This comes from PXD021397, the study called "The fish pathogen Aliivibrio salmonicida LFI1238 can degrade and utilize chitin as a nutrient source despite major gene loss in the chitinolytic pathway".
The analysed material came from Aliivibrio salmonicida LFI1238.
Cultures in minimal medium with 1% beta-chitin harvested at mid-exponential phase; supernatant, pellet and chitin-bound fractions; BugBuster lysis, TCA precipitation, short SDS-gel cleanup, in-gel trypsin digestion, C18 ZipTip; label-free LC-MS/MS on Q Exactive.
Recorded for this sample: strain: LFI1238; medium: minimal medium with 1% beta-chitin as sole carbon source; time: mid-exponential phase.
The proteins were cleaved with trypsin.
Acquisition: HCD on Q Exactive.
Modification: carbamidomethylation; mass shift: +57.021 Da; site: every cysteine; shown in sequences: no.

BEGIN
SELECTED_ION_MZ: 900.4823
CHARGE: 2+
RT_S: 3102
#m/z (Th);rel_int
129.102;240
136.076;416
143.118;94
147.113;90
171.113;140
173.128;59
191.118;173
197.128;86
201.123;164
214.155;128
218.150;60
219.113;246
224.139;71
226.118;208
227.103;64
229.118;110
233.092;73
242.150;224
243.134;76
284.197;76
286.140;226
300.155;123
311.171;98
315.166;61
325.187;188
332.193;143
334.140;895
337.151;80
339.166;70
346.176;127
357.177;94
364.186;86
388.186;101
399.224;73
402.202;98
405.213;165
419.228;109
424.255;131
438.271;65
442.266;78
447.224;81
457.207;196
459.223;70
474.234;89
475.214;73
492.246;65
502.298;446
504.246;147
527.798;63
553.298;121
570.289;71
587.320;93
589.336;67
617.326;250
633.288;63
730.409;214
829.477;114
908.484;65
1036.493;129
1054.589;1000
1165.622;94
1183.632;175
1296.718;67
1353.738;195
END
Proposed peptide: FADLGLEPQVLDGLNAK 0.99
Modified residues: none; Monoisotopic mass: 1798.9465 Da; Precursor error: +2.0 ppm; Intensity explained: 69%; Source protein: ATP-dependent RNA helicase RhlB (rhlB, B6EPA4); Protein positions: 11-27; Measured neutral mass: 1798.950 Da; Order taken from the database: F1-A2, P8-Q9, G13-L14
Ions assigned: 129.102 is y1-H2O | 143.118 is int. LG-CO | 147.113 is y1 | 171.113 is int. LG | 191.118 is a2 | 201.123 is y2-NH3 | 218.150 is y2 | 219.113 is b2 | 226.118 is int. PQ | 227.103 is int. EP | 229.118 is int. DL | 243.134 is int. LE | 284.197 is int. LGL | 286.140 is int. DLG | 300.155 is int. ADL | 315.166 is y3-NH3 | 325.187 is int. PQV | 332.193 is y3 | 334.140 is b3 | 357.177 is int. ADLG | 399.224 is int. DLGL | 419.228 is a4 | 438.271 is int. PQVL | 447.224 is b4 | 502.298 is y5 | 504.246 is b5 | 527.798 is y10++ | 553.298 is int. PQVLD | 589.336 is a6 | 617.326 is b6 | 730.409 is y7 | 829.477 is y8 | 1054.589 is y10 | 1165.622 is b11-H2O | 1183.632 is b11 | 1296.718 is y12 | 1353.738 is y13